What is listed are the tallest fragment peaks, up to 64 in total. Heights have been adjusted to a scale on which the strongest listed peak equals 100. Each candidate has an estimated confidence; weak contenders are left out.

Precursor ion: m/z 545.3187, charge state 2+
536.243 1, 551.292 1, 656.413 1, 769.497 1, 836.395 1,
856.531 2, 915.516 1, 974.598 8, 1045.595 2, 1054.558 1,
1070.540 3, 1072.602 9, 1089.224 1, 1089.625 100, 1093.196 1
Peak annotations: 656.413 (y5-NH3) | 769.497 (y6-NH3) | 856.531 (y7-NH3) | 915.516 (b8) | 974.598 (y8) | 1089.625 (p)
Peptide: DTSLIRKTR
Certainty: fairly high, 90%
Lower-ranked matches: none
Chemical formula: C45H84N16O15
Precursor error: -6.7 ppm
Intensity explained: 84%
Bond coverage: 2 of 8
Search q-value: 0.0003
Source protein: Renin receptor (ATP6AP2, O75787)
Location: 270-278
Species: Homo sapiens
Neutral mass: 1088.623 Da

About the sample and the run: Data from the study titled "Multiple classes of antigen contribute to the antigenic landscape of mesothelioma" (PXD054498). This one is from Homo sapiens. Sample conditions: material: pleural effusion cells; clinical group: epithelioid malignant pleural mesothelioma; extract: HLA class I peptides (W6/32 immunoprecipitation). Undigested sample; no protease applied. The instrument in this experiment was Bruker Daltonics timsTOF series.